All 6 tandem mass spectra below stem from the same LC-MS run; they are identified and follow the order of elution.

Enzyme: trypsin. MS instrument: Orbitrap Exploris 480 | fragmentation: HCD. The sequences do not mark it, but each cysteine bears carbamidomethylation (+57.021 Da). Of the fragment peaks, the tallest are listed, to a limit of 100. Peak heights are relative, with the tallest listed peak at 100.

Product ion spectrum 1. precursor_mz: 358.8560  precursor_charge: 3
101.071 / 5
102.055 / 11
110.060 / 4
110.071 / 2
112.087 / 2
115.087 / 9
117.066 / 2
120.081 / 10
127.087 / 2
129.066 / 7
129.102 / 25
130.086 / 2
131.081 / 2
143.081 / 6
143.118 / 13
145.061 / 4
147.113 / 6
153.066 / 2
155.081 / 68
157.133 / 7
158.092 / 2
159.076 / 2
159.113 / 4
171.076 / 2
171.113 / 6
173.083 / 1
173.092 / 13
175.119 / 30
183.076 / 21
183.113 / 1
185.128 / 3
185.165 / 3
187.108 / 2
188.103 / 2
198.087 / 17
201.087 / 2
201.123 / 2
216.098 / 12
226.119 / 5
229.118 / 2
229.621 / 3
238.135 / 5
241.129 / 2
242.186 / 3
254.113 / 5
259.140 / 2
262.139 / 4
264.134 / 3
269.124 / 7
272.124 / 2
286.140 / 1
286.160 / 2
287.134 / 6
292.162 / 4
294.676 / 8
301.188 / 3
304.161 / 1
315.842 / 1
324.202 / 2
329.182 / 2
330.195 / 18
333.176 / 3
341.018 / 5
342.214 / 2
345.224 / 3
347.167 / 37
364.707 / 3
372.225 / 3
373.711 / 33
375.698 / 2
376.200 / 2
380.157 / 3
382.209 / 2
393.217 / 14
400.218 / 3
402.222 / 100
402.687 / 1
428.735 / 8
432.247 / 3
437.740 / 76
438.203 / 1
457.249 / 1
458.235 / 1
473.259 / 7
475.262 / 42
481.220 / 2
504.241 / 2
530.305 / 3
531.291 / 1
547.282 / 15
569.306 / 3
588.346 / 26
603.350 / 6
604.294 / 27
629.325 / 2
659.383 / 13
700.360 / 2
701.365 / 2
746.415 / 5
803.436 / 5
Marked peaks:
175.119 → y1 +R
347.167 → y3 +GD
475.262 → y4 +K
238.135 → y4++
588.346 → y5 +L
294.676 → y5++
659.383 → y6 +A
330.195 → y6++
746.415 → y7 +S
373.711 → y7++
803.436 → y8 +G
402.222 → y8++
437.740 → y9++ +A
292.162 → y9+++
473.259 → y10++ +A
315.842 → y10+++
201.087 → b2 +EA
272.124 → b3 +A
158.092 → y1-NH3
457.249 → y4-H2O
458.235 → y4-NH3
229.621 → y4-NH3++
286.160 → y5-NH3++
428.735 → y9-H2O++
183.076 → b2-H2O
254.113 → b3-H2O
102.055 → a1
173.092 → a2
101.071 → internal AG-CO
115.087 → internal AA-CO
117.066 → internal GS-CO
129.066 → internal AG
131.081 → internal SA-CO
143.081 → internal AA
145.061 → internal GS
157.133 → internal AL-CO
159.076 → internal SA
185.128 → internal AL
198.087 → internal AGS-H2O
216.098 → internal AGS
242.186 → internal LK
287.134 → internal AAGS
329.182 → internal GSAL
112.087 → imm R-NH3
Top candidate: EAAGSALKGDR
Estimated confidence: 99%

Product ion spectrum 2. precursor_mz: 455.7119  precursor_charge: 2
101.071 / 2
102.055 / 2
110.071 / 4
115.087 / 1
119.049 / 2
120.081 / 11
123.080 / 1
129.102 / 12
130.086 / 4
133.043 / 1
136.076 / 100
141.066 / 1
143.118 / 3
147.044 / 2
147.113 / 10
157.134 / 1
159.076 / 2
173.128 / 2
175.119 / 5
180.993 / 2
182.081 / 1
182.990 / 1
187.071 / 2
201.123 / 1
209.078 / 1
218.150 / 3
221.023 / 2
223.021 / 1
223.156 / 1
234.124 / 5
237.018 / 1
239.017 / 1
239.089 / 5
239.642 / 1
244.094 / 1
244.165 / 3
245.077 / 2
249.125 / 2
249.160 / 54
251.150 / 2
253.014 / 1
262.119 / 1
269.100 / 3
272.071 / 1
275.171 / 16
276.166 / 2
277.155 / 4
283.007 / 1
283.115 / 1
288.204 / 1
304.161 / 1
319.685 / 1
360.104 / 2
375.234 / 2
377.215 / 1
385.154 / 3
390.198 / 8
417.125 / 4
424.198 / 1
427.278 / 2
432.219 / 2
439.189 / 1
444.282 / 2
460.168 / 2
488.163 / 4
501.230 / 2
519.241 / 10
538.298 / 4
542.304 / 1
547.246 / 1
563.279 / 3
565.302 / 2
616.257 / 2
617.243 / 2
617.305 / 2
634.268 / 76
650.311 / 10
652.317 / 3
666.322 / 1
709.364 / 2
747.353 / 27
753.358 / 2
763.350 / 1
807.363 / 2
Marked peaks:
147.113 → y1 +K
218.150 → y2 +A
275.171 → y3 +G
390.198 → y4 +D
519.241 → y5 +E
634.268 → y6 +D
747.353 → y7 +I
277.155 → b2 +YI
129.102 → y1-H2O
130.086 → y1-NH3
201.123 → y2-NH3
501.230 → y5-H2O
616.257 → y6-H2O
617.243 → y6-NH3
249.160 → a2
244.094 → internal DGA
245.077 → internal DE
360.104 → internal DED
417.125 → internal DEDG
102.055 → imm E
136.076 → imm Y
Top candidate: YIDEDGAK
Estimated confidence: 99%

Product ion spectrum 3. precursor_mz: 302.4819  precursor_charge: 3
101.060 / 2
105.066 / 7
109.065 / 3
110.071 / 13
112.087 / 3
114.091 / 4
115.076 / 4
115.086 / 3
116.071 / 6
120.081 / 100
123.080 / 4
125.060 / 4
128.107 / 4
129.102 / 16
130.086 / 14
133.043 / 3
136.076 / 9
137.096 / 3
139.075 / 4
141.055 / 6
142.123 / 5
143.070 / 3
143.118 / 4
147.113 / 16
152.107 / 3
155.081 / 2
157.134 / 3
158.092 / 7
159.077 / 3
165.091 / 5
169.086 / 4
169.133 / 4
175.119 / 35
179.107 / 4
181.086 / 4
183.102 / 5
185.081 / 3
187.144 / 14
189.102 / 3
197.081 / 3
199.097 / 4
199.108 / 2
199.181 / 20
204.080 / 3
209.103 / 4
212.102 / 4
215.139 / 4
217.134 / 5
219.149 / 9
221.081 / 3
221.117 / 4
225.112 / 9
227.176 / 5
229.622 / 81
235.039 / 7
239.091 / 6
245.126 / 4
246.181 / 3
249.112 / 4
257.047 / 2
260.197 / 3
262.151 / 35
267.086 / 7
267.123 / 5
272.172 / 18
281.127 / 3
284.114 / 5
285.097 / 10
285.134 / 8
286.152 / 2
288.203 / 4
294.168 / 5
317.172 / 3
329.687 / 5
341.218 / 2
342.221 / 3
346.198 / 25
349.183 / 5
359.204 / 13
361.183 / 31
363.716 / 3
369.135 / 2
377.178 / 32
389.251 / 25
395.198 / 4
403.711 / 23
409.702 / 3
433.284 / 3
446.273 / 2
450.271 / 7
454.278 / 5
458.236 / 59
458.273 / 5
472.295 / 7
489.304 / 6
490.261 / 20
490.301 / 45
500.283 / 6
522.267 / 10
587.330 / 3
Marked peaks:
147.113 → y1 +K
246.181 → y2 +V
152.107 → y3++ +G
450.271 → y4 +F
587.330 → y5 +H
294.168 → y5++
329.687 → y6++ +A
409.702 → y7++ +C
129.102 → y1-H2O
130.086 → y1-NH3
110.071 → imm H
120.081 → imm F
133.043 → imm C(cam)
Top candidate: SCAHFGVK
Estimated confidence: 99%

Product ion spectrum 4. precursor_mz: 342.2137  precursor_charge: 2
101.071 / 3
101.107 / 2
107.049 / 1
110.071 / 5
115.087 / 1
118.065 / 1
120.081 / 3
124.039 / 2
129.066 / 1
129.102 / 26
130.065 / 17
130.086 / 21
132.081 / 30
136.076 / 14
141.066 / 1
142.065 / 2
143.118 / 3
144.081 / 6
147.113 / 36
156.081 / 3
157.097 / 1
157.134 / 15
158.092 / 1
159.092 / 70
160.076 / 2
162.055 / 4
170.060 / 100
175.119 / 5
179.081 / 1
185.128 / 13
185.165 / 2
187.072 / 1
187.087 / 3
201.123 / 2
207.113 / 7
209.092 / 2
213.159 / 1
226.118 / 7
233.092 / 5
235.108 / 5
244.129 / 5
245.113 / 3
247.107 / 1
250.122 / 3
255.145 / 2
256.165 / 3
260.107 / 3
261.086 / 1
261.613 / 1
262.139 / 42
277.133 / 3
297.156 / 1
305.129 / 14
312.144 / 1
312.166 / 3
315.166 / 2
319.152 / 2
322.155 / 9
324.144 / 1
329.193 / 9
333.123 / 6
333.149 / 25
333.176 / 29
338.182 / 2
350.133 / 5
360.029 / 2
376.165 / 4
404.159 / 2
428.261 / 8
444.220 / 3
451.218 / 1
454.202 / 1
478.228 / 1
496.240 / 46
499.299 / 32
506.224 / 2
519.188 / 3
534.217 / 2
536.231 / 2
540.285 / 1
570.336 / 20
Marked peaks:
175.119 → y1 +R
329.193 → y3 +GP
428.261 → y4 +V
499.299 → y5 +A
570.336 → y6 +A
185.128 → b2 +LA
256.165 → b3 +A
158.092 → y1-NH3
255.145 → y2-NH3
312.166 → y3-NH3
157.134 → a2
Top candidate: LAAVGPR
Estimated confidence: 95%

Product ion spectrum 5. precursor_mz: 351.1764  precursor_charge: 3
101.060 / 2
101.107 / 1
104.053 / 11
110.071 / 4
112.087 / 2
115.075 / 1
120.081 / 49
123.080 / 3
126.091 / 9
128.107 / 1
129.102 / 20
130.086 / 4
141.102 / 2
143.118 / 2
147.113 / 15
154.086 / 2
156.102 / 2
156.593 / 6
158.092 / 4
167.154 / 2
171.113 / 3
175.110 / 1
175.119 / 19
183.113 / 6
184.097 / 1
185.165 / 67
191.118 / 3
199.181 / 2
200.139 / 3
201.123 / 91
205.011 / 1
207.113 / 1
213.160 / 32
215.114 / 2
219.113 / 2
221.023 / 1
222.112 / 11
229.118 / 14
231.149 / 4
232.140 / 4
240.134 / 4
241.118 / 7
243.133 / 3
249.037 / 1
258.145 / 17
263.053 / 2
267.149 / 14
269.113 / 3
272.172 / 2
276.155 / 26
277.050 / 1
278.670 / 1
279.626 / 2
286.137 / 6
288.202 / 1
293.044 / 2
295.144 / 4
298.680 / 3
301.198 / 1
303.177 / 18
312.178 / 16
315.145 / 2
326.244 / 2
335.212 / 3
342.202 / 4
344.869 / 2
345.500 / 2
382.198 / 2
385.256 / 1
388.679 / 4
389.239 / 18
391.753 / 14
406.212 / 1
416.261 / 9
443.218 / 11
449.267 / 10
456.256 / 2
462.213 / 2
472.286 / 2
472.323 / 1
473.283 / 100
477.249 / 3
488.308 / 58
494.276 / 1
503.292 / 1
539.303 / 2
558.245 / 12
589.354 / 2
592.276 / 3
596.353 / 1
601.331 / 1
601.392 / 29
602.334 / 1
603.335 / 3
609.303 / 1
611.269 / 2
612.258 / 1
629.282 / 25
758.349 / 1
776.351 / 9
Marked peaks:
175.119 → y1 +R
312.178 → y2 +H
156.593 → y2++
443.218 → y3 +M
222.112 → y3++
558.245 → y4 +D
279.626 → y4++
629.282 → y5 +A
315.145 → y5++
776.351 → y6 +F
388.679 → y6++
462.213 → y7++ +F
494.276 → b4
609.303 → b5 +D
158.092 → y1-NH3
611.269 → y5-H2O
612.258 → y5-NH3
406.212 → b3-NH3
477.249 → b4-NH3
592.276 → b5-NH3
101.107 → a1
345.500 → precursor-NH3+++
104.053 → imm M
110.071 → imm H
112.087 → imm R-NH3
120.081 → imm F
Top candidate: KFFADMHR
Estimated confidence: 99%

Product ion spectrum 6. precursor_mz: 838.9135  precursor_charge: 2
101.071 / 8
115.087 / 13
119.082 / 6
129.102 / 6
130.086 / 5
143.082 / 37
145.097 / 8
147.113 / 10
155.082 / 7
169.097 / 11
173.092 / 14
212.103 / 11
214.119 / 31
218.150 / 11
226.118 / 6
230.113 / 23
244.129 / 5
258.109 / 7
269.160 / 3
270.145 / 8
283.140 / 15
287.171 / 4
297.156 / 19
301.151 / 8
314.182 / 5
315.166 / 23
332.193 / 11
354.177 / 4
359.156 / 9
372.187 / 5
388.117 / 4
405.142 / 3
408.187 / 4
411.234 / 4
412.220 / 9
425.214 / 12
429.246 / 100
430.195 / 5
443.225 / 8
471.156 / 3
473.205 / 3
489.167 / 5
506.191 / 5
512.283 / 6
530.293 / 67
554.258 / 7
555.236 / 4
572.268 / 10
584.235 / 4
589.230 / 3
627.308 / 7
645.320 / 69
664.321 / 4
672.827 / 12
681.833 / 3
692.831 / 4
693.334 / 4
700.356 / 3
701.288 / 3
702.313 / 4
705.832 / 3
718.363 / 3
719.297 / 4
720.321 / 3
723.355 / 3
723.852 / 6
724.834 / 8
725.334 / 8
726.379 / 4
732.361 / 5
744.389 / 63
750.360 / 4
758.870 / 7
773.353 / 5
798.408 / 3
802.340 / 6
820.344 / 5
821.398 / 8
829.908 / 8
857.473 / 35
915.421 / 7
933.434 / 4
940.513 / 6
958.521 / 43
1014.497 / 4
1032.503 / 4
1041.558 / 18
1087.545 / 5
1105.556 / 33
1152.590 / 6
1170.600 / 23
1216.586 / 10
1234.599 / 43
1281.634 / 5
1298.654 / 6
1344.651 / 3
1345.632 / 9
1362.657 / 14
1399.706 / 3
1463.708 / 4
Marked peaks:
147.113 → y1 +K
218.150 → y2 +A
332.193 → y3 +N
429.246 → y4 +P
530.293 → y5 +T
645.320 → y6 +D
744.389 → y7 +V
857.473 → y8 +L
958.521 → y9 +T
1105.556 → y10 +M(ox)
1234.599 → y11 +E
1362.657 → y12 +Q
681.833 → y12++
1463.708 → y13 +T
732.361 → y13++
143.082 → b2 +AA
214.119 → b3 +A
315.166 → b4 +T
443.225 → b5 +Q
572.268 → b6 +E
719.297 → b7 +M(ox)
820.344 → b8 +T
933.434 → b9 +L
1032.503 → b10 +V
1345.632 → b13 +DTP
129.102 → y1-H2O
130.086 → y1-NH3
314.182 → y3-H2O
411.234 → y4-H2O
412.220 → y4-NH3
512.283 → y5-H2O
627.308 → y6-H2O
726.379 → y7-H2O
940.513 → y9-H2O
1041.558 → y10-CH4SO
1087.545 → y10-H2O
1170.600 → y11-CH4SO
1216.586 → y11-H2O
1298.654 → y12-CH4SO
1344.651 → y12-H2O
672.827 → y12-H2O++
1399.706 → y13-CH4SO
700.356 → y13-CH4SO++
723.355 → y13-H2O++
758.870 → y14-H2O++
297.156 → b4-H2O
425.214 → b5-H2O
554.258 → b6-H2O
555.236 → b6-NH3
701.288 → b7-H2O
802.340 → b8-H2O
915.421 → b9-H2O
1014.497 → b10-H2O
1281.634 → b13-CH4SO
115.087 → a2
287.171 → a4
829.908 → precursor-H2O++
145.097 → internal AT-CO
155.082 → internal AT-H2O
173.092 → internal AT
212.103 → internal PN
226.118 → internal AAT-H2O
230.113 → internal TQ
244.129 → internal AAT
258.109 → internal QE
283.140 → internal PNA
301.151 → internal ATQ
359.156 → internal TQE
372.187 → internal AATQ
405.142 → internal QEM(ox)
430.195 → internal ATQE
506.191 → internal TQEM(ox)
101.071 → imm Q
723.852 → y13-H2O++ iso1
Top candidate: AAATQEM(ox)TLVDTPNAK
Estimated confidence: 99%